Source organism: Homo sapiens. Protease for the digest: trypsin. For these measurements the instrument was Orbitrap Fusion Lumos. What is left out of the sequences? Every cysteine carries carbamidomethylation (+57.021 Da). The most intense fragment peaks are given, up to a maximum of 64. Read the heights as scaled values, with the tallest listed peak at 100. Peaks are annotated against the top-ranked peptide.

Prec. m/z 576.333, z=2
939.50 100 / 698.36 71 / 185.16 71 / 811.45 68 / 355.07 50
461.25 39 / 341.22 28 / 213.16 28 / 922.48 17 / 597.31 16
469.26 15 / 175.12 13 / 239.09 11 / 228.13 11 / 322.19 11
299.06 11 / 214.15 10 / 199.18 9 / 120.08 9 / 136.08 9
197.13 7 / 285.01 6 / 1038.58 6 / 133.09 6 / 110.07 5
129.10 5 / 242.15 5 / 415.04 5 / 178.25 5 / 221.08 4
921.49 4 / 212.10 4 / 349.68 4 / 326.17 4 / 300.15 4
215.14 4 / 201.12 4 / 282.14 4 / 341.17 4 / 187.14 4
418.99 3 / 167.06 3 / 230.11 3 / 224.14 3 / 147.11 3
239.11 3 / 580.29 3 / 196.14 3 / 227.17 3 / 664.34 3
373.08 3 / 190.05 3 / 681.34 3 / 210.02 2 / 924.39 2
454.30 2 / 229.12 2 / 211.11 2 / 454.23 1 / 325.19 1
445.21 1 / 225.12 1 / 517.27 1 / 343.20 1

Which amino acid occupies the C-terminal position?
Arginine, symbol R.

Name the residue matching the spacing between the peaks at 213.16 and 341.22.
Here the gap is 128.06, a match for glutamine (Q) with its residue mass of 128.06.

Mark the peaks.
120.08 F immonium; 175.12 y(1); 185.16 a(2); 187.14 IT-CO internal; 197.13 IT-H2O internal; 212.10 TQ-H2O internal; 213.16 b(2); 214.15 QI-CO internal; 215.14 IT internal; 228.13 VQ internal; 230.11 TQ internal; 242.15 QI internal; 322.19 y(2); 325.19 QIT-H2O internal; 341.17 y(5)-NH3^2+; 341.22 b(3); 343.20 QIT internal; 349.68 y(5)^2+; 454.30 b(4); 461.25 y(7)-H2O^2+; 469.26 y(3); 580.29 y(4)-NH3; 597.31 y(4); 681.34 y(5)-NH3; 698.36 y(5); 811.45 y(6); 921.49 y(7)-H2O; 922.48 y(7)-NH3; 939.50 y(7)

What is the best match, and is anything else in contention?
LVQITQFFR - confident

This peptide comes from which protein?
Cytosolic endo-beta-N-acetylglucosaminidase (ENGASE, Q8NFI3), residues 220 to 228.

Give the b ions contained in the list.
b2, b3 and b4.

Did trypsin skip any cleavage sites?
No missed sites.

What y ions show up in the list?
y1, y2, y3, y4, y5, y6 and y7.